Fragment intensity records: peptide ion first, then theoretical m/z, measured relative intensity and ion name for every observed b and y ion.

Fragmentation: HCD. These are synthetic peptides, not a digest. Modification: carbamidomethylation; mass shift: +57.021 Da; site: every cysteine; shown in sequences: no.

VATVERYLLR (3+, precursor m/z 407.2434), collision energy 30
171.113 (9.0) [b2] / 175.119 (11.0) [y1] / 272.160 (5.0) [b3] / 288.203 (1.0) [y2] / 360.729 (5.0) [y5++]
401.287 (1.0) [y3] / 425.251 (5.0) [y6++] / 474.785 (9.0) [y7++] / 525.309 (84.0) [y8++] / 560.827 (100.0) [y9++]
564.350 (2.0) [y4]

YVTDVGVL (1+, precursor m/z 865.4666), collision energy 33
231.170 (5.0) [y2] / 263.139 (100.0) [b2] / 288.192 (4.0) [y3] / 364.187 (23.0) [b3] / 479.214 (83.0) [b4]
578.282 (12.0) [b5] / 635.304 (30.0) [b6] / 734.372 (7.0) [b7]

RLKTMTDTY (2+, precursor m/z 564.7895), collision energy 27
182.081 (67.7) [y1] / 270.192 (7.5) [b2] / 283.129 (72.0) [y2] / 366.215 (12.9) [b6++] / 398.156 (5.4) [y3]
398.287 (18.3) [b3] / 423.729 (95.7) [b7++] / 474.253 (77.4) [b8++] / 499.203 (3.2) [y4] / 499.335 (8.6) [b4]
630.376 (25.8) [b5] / 731.292 (2.1) [y6] / 731.423 (28.0) [b6] / 846.450 (100.0) [b7] / 859.387 (2.1) [y7]
947.498 (23.7) [b8]

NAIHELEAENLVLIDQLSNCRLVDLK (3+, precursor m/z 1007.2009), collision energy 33
147.113 (55.9) [y1] / 186.087 (54.4) [b2] / 260.197 (100.0) [y2] / 299.171 (42.7) [b3] / 375.224 (32.3) [y3]
436.230 (50.0) [b4] / 504.243 (23.5) [b9++] / 561.265 (58.8) [b10++] / 565.273 (67.6) [b5] / 587.376 (7.4) [y5]
617.807 (55.9) [b11++] / 667.341 (17.7) [b12++] / 678.357 (41.2) [b6] / 787.422 (7.4) [y13++] / 807.400 (57.4) [b7]
843.964 (11.8) [y14++] / 878.437 (45.6) [b8] / 893.498 (10.3) [y15++] / 903.508 (14.7) [y7] / 1104.583 (67.6) [y9]
1121.522 (77.9) [b10] / 1171.623 (16.2) [y20++] / 1217.667 (45.6) [y10] / 1234.606 (48.5) [b11] / 1292.686 (11.8) [y22++]
1333.675 (27.9) [b12] / 1345.726 (33.8) [y11] / 1361.216 (20.6) [y23++] / 1446.759 (14.7) [b13] / 1460.753 (72.1) [y12]
1573.837 (41.2) [y13] / 1686.921 (32.3) [y14]